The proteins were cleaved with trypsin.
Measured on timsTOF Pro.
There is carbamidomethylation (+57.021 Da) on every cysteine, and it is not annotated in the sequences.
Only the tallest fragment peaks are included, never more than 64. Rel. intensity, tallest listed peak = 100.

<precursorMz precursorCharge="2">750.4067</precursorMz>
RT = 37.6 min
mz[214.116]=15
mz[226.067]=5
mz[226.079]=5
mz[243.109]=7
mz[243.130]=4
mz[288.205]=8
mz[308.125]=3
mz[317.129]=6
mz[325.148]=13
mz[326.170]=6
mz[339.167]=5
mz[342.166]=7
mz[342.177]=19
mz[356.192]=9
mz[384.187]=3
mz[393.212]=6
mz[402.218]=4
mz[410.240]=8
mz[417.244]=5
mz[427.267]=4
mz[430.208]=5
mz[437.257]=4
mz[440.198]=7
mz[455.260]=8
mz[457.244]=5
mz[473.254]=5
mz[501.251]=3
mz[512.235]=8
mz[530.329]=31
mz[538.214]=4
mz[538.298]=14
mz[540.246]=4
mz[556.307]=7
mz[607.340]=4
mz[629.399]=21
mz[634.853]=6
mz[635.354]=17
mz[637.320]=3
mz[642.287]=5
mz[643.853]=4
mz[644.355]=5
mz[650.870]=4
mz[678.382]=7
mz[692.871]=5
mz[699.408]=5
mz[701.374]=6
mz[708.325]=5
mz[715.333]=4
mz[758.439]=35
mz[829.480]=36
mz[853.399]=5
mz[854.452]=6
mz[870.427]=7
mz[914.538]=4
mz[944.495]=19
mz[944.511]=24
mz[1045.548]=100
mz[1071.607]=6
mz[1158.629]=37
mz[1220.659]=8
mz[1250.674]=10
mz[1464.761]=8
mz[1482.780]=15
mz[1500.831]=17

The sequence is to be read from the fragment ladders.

Taking the precursor at m/z 750.4067 with its charge of 2+, we get a neutral mass of 1498.799 Da.

y ions, from the C-terminus, starting at water plus a proton (19.018):
y2 288.205: +269.187 = a gap (could be L/I + R, in either order)
y3 417.244: +129.039 = possibly E
y4 530.329: +113.085 = L/I
y5 629.399: +99.070 = V
y6 758.439: +129.040 = E
y7 829.480: +71.041 = A
y8 944.511: +115.031 = D
y9 1045.548: +101.037 = T
y10 1158.629: +113.081 = L/I
Difference between MH+ and the last y ion: 341.18 = an open gap

b fragments, read from the N-terminus, starting with one proton (1.007):
b2 214.116: +213.109 = a gap (could be G + R, or N + V, in either order)
b3 342.177: +128.061 = Q
b4 455.260: +113.083 = L/I
b5 556.307: +101.047 = T

From these steps alone: {213.109}QLTDAEVL{129.039}{269.187}. Each L may be isoleucine.

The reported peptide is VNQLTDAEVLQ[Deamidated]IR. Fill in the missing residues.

VN weighs 213.111, for the gap of 213.109.
Q[Deamidated] weighs 129.043, for the gap of 129.039.
IR weighs 269.185, for the gap of 269.187.
Peptide mass: 1498.799 Da (calculated).

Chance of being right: 0.99
Fragment ions: 214.12 is b2, 243.11 is int NQ, 288.21 is y2, 325.15 is b3-NH3, 342.18 is b3, 356.19 is int NQL, 417.24 is y3, 427.27 is a4, 437.26 is b4-H2O, 455.26 is b4, 530.33 is y4, 538.30 is b5-H2O, 556.31 is b5, 629.40 is y5, 634.85 is y11-H2O^2, 643.85 is y11^2, 644.36 is y11^2+i, 758.44 is y6, 829.48 is y7, 853.40 is b8-H2O, 944.51 is y8, 1045.55 is y9, 1158.63 is y10